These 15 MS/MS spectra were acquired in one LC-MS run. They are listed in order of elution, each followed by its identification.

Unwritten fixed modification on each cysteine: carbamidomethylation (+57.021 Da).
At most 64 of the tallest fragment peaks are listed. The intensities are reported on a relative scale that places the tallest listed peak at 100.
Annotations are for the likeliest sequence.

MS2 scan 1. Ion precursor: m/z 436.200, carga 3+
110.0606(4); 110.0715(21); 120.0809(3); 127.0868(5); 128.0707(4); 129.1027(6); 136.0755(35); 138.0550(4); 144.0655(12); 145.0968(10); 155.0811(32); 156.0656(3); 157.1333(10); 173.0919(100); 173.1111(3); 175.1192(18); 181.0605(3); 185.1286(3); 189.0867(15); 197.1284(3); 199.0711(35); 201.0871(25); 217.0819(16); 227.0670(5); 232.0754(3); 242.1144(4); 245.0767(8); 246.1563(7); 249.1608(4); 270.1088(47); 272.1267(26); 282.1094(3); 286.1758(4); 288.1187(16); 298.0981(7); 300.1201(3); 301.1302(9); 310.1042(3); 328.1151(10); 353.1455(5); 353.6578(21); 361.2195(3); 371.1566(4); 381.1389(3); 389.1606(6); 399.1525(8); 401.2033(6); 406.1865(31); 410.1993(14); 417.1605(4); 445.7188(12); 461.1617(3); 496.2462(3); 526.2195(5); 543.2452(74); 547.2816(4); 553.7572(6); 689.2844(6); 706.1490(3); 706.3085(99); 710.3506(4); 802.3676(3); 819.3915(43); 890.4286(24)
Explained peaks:
- 175.1192: y_1
- 246.1563: y_2
- 406.1865: y_3
- 543.2452: y_4
- 272.1267: y_4(2+)
- 706.3085: y_5
- 353.6578: y_5(2+)
- 819.3915: y_6
- 410.1993: y_6(2+)
- 890.4286: y_7
- 445.7188: y_7(2+)
- 496.2462: y_8(2+)
- 553.7572: y_9(2+)
- 201.0871: b_2
- 417.1605: b_4
- 389.1606: y_3-NH3
- 526.2195: y_4-NH3
- 689.2844: y_5-NH3
- 802.3676: y_6-NH3
- 399.1525: b_4-H2O
- 173.0919: a_2
- 288.1187: a_3
- 157.1333: int(AL-CO)
- 185.1286: int(AL)
- 189.0867: int(DT-CO)
- 199.0711: int(DT-H2O)
- 217.0819: int(DT)
- 227.0670: int(ED-H2O)
- 232.0754: int(CA)
- 245.0767: int(ED)
- 286.1758: int(TAL)
- 298.0981: int(HC)
- 301.1302: int(YH)
- 401.2033: int(DTAL)
- 461.1617: int(YHC)
- 110.0715: Imm-H
- 136.0755: Imm-Y
Top candidate: AEDTALYHCAR
ID confidence: confident
Protein: Immunoglobulin heavy variable 3-20 (IGHV3-20, A0A0C4DH32)
Taxon: Homo sapiens
Residues the ladder does not order: A1-E2

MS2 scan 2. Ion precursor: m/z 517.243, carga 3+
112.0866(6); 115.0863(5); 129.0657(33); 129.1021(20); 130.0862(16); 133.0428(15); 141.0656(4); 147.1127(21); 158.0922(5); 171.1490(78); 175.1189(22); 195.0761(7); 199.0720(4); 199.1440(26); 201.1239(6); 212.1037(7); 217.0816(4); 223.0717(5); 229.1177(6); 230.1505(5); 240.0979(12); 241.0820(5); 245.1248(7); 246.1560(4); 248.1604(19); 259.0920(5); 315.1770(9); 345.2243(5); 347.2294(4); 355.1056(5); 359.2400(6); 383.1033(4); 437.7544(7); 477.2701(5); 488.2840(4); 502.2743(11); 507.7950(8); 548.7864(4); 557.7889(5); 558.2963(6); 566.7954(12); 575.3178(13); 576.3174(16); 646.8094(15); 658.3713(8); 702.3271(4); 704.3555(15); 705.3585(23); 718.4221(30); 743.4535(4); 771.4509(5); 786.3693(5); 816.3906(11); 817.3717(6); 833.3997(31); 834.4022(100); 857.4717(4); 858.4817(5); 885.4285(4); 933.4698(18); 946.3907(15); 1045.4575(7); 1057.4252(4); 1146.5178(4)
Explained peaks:
- 147.1127: y_1
- 248.1604: y_2
- 347.2294: y_3
- 437.7544: y_7(2+)
- 502.2743: y_8(2+)
- 566.7954: y_9(2+)
- 646.8094: y_10(2+)
- 129.1021: y_1-H2O
- 130.0862: y_1-NH3
- 230.1505: y_2-H2O
- 857.4717: y_7-NH3
- 557.7889: y_9-H2O(2+)
- 702.3271: y_11-NH3(2+)
- 240.0979: b_2-H2O
- 241.0820: b_2-NH3
- 1057.4252: b_8-NH3
- 112.0866: Imm-R-NH3
- 133.0428: Imm-C(cam)
Top candidate: EQCEERIEEVTK
ID confidence: confident
Protein: Golgi membrane protein 1 (GOLM1, Q8NBJ4)
Taxon: Homo sapiens
Residues the ladder does not order: E1-Q2, R6-E9
Probably co-isolated: GTRPFVISR (2+), giving y_1 175.1189, b_3 315.1770, b_6 658.3713, y_6 718.4221, b_7 771.4509, b_8 858.4817

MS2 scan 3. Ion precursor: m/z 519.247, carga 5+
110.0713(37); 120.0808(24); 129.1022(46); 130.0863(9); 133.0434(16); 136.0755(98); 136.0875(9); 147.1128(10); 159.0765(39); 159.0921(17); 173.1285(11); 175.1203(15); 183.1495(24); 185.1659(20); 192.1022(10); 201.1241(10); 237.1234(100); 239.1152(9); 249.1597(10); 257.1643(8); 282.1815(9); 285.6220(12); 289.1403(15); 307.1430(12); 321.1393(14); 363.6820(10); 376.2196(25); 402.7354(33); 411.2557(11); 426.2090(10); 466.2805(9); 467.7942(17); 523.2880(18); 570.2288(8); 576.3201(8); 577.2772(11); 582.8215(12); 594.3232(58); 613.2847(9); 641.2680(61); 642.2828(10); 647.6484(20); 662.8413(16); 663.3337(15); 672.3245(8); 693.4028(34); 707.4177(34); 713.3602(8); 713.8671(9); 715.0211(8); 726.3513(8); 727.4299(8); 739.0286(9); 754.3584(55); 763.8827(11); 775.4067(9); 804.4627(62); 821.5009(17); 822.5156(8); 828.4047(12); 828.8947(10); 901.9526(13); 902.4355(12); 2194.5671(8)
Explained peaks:
- 175.1203: y_1
- 466.2805: y_3
- 693.4028: y_5
- 821.5009: y_6
- 411.2557: y_6(2+)
- 467.7942: y_7(2+)
- 582.8215: y_9(2+)
- 662.8413: y_10(2+)
- 713.3602: y_11(2+)
- 763.8827: y_12(2+)
- 828.4047: y_13(2+)
- 901.9526: y_14(2+)
- 804.4627: y_6-NH3
- 402.7354: y_6-NH3(2+)
- 237.1234: a_2
- 239.1152: int(TH)
- 110.0713: Imm-H
- 120.0808: Imm-F
- 133.0434: Imm-C(cam)
- 136.0755: Imm-Y
- 713.8671: y_11(2+) isotope
Top candidate: TYDATTHFETTCDDIKNIYKR
ID confidence: confident
Protein: Rab GDP dissociation inhibitor beta (GDI2, P50395)
Taxon: Homo sapiens
Residues the ladder does not order: T1-H7, N17-I18, Y19-K20

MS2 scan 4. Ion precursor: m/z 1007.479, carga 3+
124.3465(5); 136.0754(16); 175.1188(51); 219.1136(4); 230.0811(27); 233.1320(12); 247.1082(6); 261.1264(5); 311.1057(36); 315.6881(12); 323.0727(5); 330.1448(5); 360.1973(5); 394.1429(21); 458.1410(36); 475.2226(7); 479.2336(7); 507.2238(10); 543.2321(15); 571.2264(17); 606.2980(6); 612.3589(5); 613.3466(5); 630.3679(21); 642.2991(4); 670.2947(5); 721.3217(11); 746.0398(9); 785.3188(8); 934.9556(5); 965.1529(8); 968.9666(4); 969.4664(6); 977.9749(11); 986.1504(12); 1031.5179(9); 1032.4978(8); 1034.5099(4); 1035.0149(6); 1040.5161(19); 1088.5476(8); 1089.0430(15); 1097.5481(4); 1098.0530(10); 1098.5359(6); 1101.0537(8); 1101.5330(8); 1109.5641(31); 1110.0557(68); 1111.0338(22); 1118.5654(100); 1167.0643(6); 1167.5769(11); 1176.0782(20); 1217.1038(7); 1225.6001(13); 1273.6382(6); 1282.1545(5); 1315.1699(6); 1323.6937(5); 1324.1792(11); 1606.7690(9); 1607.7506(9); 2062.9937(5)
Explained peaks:
- 175.1188: y_1
- 630.3679: y_5
- 315.6881: y_5(2+)
- 977.9749: y_18(2+)
- 1034.5099: y_19(2+)
- 1118.5654: y_21(2+)
- 1176.0782: y_22(2+)
- 1225.6001: y_23(2+)
- 1282.1545: y_24(2+)
- 311.1057: b_2
- 458.1410: b_3
- 571.2264: b_4
- 670.2947: b_5
- 785.3188: b_6
- 612.3589: y_5-H2O
- 613.3466: y_5-NH3
- 968.9666: y_18-H2O(2+)
- 969.4664: y_18-NH3(2+)
- 1109.5641: y_21-H2O(2+)
- 1110.0557: y_21-NH3(2+)
- 1167.0643: y_22-H2O(2+)
- 1217.1038: y_23-NH3(2+)
- 1273.6382: y_24-NH3(2+)
- 247.1082: b_2-CH4SO
- 394.1429: b_3-CH4SO
- 507.2238: b_4-CH4SO
- 606.2980: b_5-CH4SO
- 721.3217: b_6-CH4SO
- 543.2321: a_4
- 642.2991: a_5
- 986.1504: parent-CH4SO(3+)
- 233.1320: int(M[Oxidation]I-CO)
- 261.1264: int(M[Oxidation]I)
- 360.1973: int(M[Oxidation]IV)
- 475.2226: int(M[Oxidation]IVD)
- 136.0754: Imm-Y
- 1035.0149: y_19(2+) isotope
Top candidate: YM[Oxidation]M[Oxidation]IVDPAISSSGPAGSYRPYDEGLRR
ID confidence: probable
Protein: Lysosomal alpha-glucosidase (GAA, P10253)
Taxon: Homo sapiens
Residues the ladder does not order: Y1-M2, P7-A8, S10-D22, E23-R26

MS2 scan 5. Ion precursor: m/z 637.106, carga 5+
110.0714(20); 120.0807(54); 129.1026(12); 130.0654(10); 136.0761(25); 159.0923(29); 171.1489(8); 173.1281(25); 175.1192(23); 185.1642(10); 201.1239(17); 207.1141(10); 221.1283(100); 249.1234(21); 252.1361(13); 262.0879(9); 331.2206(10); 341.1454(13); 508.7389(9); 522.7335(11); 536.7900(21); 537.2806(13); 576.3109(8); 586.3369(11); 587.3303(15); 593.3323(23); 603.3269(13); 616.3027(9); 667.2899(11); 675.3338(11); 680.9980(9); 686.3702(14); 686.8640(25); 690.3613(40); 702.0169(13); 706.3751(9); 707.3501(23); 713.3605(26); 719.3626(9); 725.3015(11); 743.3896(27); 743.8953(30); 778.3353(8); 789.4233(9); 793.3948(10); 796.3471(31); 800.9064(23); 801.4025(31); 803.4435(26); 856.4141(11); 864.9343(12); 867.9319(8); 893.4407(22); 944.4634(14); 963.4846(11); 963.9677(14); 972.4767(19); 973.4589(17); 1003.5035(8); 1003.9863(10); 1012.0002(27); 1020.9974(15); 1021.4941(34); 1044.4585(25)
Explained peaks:
- 175.1192: y_1
- 331.2206: y_2
- 536.7900: y_8(2+)
- 593.3323: y_9(2+)
- 686.3702: y_10(2+)
- 743.3896: y_11(2+)
- 800.9064: y_12(2+)
- 864.9343: y_13(2+)
- 893.4407: y_14(2+)
- 972.4767: y_16(2+)
- 1020.9974: y_17(2+)
- 680.9980: y_17(3+)
- 713.3605: y_18(3+)
- 249.1234: b_2
- 1044.4585: b_10
- 522.7335: b_10(2+)
- 856.4141: y_13-NH3(2+)
- 963.4846: y_16-H2O(2+)
- 963.9677: y_16-NH3(2+)
- 1012.0002: y_17-H2O(2+)
- 221.1283: a_2
- 252.1361: int(PPG)
- 110.0714: Imm-H
- 120.0807: Imm-F
- 159.0923: Imm-W
- 743.8953: y_11(2+) isotope
- 801.4025: y_12(2+) isotope
- 1021.4941: y_17(2+) isotope
Top candidate: TFEACHVAGAPPGTGQDNWLQTHFVERR
ID confidence: probable
Protein: Ephrin type-B receptor 6 (EPHB6, O15197)
Taxon: Homo sapiens
Residues the ladder does not order: T1-F2, E3-A10, G13-T14, Q21-E26

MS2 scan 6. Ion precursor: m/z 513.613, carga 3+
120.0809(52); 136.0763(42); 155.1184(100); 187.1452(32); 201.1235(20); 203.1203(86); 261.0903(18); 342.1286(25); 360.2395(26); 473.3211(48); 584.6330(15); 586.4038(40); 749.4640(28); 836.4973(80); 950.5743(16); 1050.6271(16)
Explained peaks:
- 360.2395: y_3
- 473.3211: y_4
- 586.4038: y_5
- 749.4640: y_6
- 836.4973: y_7
- 1050.6271: y_9
- 203.1203: a_2
- 201.1235: int(LS)
- 261.0903: int(ME)
- 136.0763: Imm-Y
Top candidate: VMEETLSYLLGRK
ID confidence: confident
Protein: Arginase-1 (ARG1, P05089)
Taxon: Homo sapiens
Residues the ladder does not order: V1-E4, T5-L6, G11-K13

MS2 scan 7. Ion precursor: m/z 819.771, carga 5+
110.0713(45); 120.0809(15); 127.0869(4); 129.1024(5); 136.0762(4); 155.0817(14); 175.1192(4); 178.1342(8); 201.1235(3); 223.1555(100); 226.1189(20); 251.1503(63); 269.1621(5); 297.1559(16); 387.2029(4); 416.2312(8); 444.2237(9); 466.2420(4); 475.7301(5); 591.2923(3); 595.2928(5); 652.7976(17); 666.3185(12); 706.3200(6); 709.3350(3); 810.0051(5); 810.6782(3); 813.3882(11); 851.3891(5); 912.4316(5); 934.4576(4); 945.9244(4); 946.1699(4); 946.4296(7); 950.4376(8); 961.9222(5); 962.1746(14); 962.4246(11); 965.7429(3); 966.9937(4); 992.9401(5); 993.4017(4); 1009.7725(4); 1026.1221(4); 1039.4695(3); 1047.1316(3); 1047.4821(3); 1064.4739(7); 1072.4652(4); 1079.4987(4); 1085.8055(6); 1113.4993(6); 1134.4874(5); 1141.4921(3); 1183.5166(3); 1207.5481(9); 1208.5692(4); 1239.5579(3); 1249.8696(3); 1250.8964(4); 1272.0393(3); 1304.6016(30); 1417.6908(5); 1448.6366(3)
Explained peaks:
- 175.1192: y_1
- 466.2420: y_4
- 595.2928: y_5
- 666.3185: y_6
- 813.3882: y_7
- 950.4376: y_8
- 475.7301: y_8(2+)
- 1079.4987: y_9
- 1207.5481: y_11
- 1304.6016: y_12
- 652.7976: y_12(2+)
- 1417.6908: y_13
- 709.3350: y_13(2+)
- 851.3891: y_15(2+)
- 1047.1316: y_27(3+)
- 1134.4874: y_29(3+)
- 1183.5166: y_30(3+)
- 1249.8696: y_33(3+)
- 251.1503: b_2
- 223.1555: a_2
- 127.0869: int(PG-CO)
- 155.0817: int(PG)
- 226.1189: int(PGA)
- 297.1559: int(PGAA)
- 444.2237: int(PGAAF)
- 591.2923: int(PGAAFF)
- 110.0713: Imm-H
- 120.0809: Imm-F
- 136.0762: Imm-Y
Top candidate: HIPGAAFFDIDQCSDRTSPYDHM[Oxidation]LPGAEHFAEYAGR
ID confidence: probable
Protein: 3-mercaptopyruvate sulfurtransferase (MPST, P25325)
Taxon: Homo sapiens
Residues the ladder does not order: H1-I2, G4-A6, F8-D9, I10-D21, H22-M23, G26-A27, Y33-G35

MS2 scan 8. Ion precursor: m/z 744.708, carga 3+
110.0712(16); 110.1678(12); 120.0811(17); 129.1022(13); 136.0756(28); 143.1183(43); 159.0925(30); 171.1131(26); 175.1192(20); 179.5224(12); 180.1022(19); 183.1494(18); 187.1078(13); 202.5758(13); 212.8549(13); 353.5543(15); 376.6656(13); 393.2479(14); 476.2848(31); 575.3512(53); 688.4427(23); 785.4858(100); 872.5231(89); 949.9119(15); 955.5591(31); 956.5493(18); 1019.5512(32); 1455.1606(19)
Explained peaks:
- 175.1192: y_1
- 476.2848: y_4
- 575.3512: y_5
- 688.4427: y_6
- 785.4858: y_7
- 393.2479: y_7(2+)
- 872.5231: y_8
- 1019.5512: y_9
- 171.1131: b_2
- 955.5591: y_9-CH4SO
- 143.1183: a_2
Top candidate: AVNTNGDEGLELM[Oxidation]SPIVTISR
ID confidence: probable
Protein: FRAS1-related extracellular matrix protein 2 (FREM2, Q5SZK8)
Taxon: Homo sapiens
Residues the ladder does not order: A1-V2, N3-L12, T18-S20

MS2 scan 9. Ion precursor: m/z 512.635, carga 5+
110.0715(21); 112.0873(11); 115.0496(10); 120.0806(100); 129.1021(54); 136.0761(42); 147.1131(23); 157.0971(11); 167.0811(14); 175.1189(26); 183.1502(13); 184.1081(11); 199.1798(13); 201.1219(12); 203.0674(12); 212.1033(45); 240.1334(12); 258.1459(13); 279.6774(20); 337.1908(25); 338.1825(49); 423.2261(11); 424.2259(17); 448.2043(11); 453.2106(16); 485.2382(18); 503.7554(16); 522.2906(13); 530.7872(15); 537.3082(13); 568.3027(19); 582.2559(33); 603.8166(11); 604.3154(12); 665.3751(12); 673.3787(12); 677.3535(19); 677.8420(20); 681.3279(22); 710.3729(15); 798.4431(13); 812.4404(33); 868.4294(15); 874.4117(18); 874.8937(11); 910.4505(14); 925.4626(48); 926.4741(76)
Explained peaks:
- 175.1189: y_1
- 338.1825: y_2
- 453.2106: y_3
- 582.2559: y_4
- 681.3279: y_5
- 203.0674: b_2
- 874.4117: b_15(2+)
- 112.0873: Imm-R-NH3
- 136.0761: Imm-Y
Top candidate: SDQSRLDSELKNMQDMVEDYR
ID confidence: probable
Protein: Keratin, type II cytoskeletal 1 (KRT1, P04264)
Taxon: Homo sapiens
Residues the ladder does not order: S1-D2, Q3-D15

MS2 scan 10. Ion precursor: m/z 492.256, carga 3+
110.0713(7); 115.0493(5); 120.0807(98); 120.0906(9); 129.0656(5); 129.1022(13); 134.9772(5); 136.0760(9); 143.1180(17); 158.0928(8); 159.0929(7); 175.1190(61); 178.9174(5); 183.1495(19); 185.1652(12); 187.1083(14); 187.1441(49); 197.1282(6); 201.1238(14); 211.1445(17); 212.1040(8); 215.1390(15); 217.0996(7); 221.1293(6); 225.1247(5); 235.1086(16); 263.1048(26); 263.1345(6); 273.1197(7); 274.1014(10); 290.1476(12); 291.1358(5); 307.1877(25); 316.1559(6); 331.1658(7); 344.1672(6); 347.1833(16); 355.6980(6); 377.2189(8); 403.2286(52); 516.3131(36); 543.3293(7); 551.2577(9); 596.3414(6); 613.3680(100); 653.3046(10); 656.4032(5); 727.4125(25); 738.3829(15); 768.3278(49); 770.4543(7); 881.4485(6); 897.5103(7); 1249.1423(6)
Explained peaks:
- 175.1190: y_1
- 290.1476: y_2
- 403.2286: y_3
- 516.3131: y_4
- 613.3680: y_5
- 307.1877: y_5(2+)
- 727.4125: y_6
- 897.5103: y_8
- 263.1048: b_2
- 158.0928: y_1-NH3
- 273.1197: y_2-NH3
- 596.3414: y_5-NH3
- 355.6980: y_6-NH3(2+)
- 344.1672: b_3-H2O
- 235.1086: a_2
- 183.1495: int(PL-CO)
- 201.1238: int(VT)
- 211.1445: int(PL)
- 212.1040: int(NP)
- 274.1014: int(TDG)
- 120.0807: Imm-F
Top candidate: FDVTDGINPLIDR
ID confidence: confident
Protein: FRAS1-related extracellular matrix protein 2 (FREM2, Q5SZK8)
Taxon: Homo sapiens
Residues the ladder does not order: F1-D2, V3-D5, G6-I7

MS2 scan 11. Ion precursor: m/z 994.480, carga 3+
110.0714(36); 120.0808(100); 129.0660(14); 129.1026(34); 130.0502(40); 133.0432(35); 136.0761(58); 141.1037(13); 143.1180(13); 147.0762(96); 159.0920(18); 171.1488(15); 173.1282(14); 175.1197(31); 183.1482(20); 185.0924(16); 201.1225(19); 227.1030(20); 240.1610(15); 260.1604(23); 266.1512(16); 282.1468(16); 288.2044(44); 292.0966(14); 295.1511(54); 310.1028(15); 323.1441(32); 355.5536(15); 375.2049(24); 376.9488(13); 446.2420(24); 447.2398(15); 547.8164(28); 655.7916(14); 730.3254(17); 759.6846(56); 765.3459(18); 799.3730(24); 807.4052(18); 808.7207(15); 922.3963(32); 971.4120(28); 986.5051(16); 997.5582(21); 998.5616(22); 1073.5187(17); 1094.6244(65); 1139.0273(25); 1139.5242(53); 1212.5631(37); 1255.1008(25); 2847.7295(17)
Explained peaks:
- 147.0762: y_1
- 260.1604: y_2
- 129.0660: b_2
- 323.1441: b_4
- 971.4120: b_9
- 1139.0273: b_20(2+)
- 1212.5631: b_21(2+)
- 130.0502: y_1-NH3
- 295.1511: a_4
- 446.2420: int(FLQG)
- 110.0714: Imm-H
- 120.0808: Imm-F
- 133.0432: Imm-C(cam)
- 136.0761: Imm-Y
- 159.0920: Imm-W
- 1139.5242: b_20(2+) isotope
Top candidate: GAGHPCYLDKPEEWHTGLLDFLQGLQ
ID confidence: probable
Protein: Putative protein-lysine deacylase ABHD14B (ABHD14B, Q96IU4)
Taxon: Homo sapiens
Residues the ladder does not order: G1-A2, G3-H4, P5-D9, K10-D20, L22-G24

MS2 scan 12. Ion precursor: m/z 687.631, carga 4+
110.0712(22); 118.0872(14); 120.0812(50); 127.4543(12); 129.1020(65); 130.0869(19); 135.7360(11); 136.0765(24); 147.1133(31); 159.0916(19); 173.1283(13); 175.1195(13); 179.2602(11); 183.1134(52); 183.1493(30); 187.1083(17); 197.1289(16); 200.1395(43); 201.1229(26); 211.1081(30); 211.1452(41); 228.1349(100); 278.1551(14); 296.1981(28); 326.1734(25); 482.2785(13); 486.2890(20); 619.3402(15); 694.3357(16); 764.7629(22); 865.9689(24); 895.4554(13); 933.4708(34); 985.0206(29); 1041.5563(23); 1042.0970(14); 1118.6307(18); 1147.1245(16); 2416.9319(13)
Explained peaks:
- 147.1133: y_1
- 278.1551: y_2
- 619.3402: y_5
- 933.4708: y_8
- 865.9689: y_15(2+)
- 985.0206: y_17(2+)
- 1041.5563: y_18(2+)
- 764.7629: y_20(3+)
- 228.1349: b_2
- 1118.6307: b_10
- 129.1020: y_1-H2O
- 130.0869: y_1-NH3
- 211.1081: b_2-NH3
- 200.1395: a_2
- 183.1493: int(PL-CO)
- 211.1452: int(PL)
- 326.1734: int(LDP)
- 110.0712: Imm-H
Top candidate: LNLDPLITHTLNLDKINEAVELMK
ID confidence: probable
Protein: Alcohol dehydrogenase 6 (ADH6, P28332)
Taxon: Homo sapiens
Residues the ladder does not order: L1-N2, L3-D4, P5-L6, T8-H9, L11-I16, N17-A19, V20-L22

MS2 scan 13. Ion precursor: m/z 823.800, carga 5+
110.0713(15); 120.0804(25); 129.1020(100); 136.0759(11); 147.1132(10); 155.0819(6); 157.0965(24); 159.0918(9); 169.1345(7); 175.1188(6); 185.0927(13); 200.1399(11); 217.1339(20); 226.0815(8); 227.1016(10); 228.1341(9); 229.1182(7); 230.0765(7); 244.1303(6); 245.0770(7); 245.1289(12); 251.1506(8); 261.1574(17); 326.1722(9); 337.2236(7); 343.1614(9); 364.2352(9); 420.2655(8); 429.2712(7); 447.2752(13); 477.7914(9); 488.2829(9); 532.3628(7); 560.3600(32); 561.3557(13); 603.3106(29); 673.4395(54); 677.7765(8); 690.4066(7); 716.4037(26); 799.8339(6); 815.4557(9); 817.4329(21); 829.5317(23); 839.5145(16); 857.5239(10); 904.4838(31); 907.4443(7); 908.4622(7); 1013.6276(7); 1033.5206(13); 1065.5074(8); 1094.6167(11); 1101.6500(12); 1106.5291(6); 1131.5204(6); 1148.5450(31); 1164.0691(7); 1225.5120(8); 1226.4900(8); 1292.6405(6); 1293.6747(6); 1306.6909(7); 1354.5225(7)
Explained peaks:
- 147.1132: y_1
- 261.1574: y_2
- 488.2829: y_4
- 603.3106: y_5
- 716.4037: y_6
- 817.4329: y_7
- 904.4838: y_8
- 1033.5206: y_9
- 1148.5450: y_10
- 157.0965: b_2
- 829.5317: b_8
- 1013.6276: b_10
- 244.1303: y_2-NH3
- 1131.5204: y_10-NH3
- 129.1020: a_2
- 185.0927: int(PS)
- 200.1399: int(NL-CO)
- 217.1339: int(PF-CO)
- 227.1016: int(PE)
- 228.1341: int(NL)
- 229.1182: int(EV)
- 230.0765: int(DN)
- 245.0770: int(DE)
- 245.1289: int(PF)
- 251.1506: int(LH)
- 326.1722: int(PEV)
- 343.1614: int(NLD)
- 364.2352: int(LHL)
- 447.2752: int(PVLH)
- 560.3600: int(PVLHL)
- 673.4395: int(PVLHLI)
- 110.0713: Imm-H
- 120.0804: Imm-F
- 159.0918: Imm-W
Top candidate: GVPVLHLIPSPFPEVWHTMDDNEENLDESTIDNLNK
ID confidence: probable
Protein: Glutaminyl-peptide cyclotransferase (QPCT, Q16769)
Taxon: Homo sapiens
Residues the ladder does not order: G1-V2, P3-I8, P9-S10, P11-L26, N33-L34

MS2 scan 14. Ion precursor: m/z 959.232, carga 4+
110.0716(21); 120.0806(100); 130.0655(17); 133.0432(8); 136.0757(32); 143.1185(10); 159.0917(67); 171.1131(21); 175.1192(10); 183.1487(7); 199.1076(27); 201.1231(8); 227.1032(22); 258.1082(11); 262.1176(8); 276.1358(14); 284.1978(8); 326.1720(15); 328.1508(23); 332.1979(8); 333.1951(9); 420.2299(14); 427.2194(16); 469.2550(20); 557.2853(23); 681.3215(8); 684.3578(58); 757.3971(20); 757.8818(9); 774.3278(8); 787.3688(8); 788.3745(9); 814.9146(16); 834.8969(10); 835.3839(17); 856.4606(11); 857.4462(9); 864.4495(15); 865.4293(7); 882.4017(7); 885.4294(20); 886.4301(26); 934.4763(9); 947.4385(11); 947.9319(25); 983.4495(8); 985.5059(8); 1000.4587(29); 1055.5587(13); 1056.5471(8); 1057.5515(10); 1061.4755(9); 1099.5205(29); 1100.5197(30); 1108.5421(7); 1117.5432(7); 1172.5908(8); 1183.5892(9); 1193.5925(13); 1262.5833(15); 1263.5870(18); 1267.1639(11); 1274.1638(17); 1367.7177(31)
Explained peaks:
- 420.2299: y_3
- 557.2853: y_4
- 856.4606: y_7
- 1055.5587: y_9
- 1367.7177: y_12
- 684.3578: y_12(2+)
- 757.8818: y_13(2+)
- 814.9146: y_15(2+)
- 864.4495: y_16(2+)
- 1172.5908: y_21(2+)
- 171.1131: b_2
- 284.1978: b_3
- 757.3971: b_7
- 886.4301: b_8-H2O
- 143.1185: a_2
- 201.1231: int(VT)
- 258.1082: int(QE)
- 262.1176: int(FN)
- 276.1358: int(FQ)
- 110.0716: Imm-H
- 120.0806: Imm-F
- 133.0432: Imm-C(cam)
- 159.0917: Imm-W
Top candidate: AVLETWGFNTNQEIFQEVVGGFPSQAQVTVHCLK
ID confidence: probable
Protein: Cholesteryl ester transfer protein (CETP, P11597)
Taxon: Homo sapiens
Residues the ladder does not order: A1-V2, E4-G7, F8-E13, I14-V18, P23-Q25, A26-Q27, V28-V30, C32-K34

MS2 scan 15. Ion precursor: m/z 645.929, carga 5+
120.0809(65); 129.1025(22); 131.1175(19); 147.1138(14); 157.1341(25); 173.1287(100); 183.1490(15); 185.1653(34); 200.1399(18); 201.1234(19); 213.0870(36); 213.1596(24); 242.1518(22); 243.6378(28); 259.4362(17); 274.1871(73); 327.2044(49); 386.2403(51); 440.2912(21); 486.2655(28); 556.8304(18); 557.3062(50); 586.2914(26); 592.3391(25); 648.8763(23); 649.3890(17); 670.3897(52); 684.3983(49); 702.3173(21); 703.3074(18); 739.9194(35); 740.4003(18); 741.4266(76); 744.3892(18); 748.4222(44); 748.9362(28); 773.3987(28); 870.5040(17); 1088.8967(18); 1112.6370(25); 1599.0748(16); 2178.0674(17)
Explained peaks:
- 274.1871: y_2
- 486.2655: y_4
- 243.6378: y_4(2+)
- 557.3062: y_5
- 670.3897: y_6
- 741.4266: y_7
- 213.1596: b_2
- 327.2044: b_3
- 440.2912: b_4
- 748.4222: b_7-NH3
- 185.1653: a_2
- 213.0870: int(PD)
- 120.0809: Imm-F
Top candidate: VINLPLDSM[Oxidation]AAPWETGDTFPDVVAIAPDVR
ID confidence: probable
Protein: N-acetylmuramoyl-L-alanine amidase (PGLYRP2, Q96PD5)
Taxon: Homo sapiens
Residues the ladder does not order: V1-I2, P5-V23, P27-D28, V29-R30

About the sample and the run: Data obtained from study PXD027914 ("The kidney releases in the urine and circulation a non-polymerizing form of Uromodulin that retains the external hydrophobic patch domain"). The sample comes from Homo sapiens. Sample details: material: urine; method: Orbitrap Exploris 480, FAIMS 3 compensation voltages, 180 min gradient. Proteins were proteolysed with trypsin. The fragments were produced by HCD.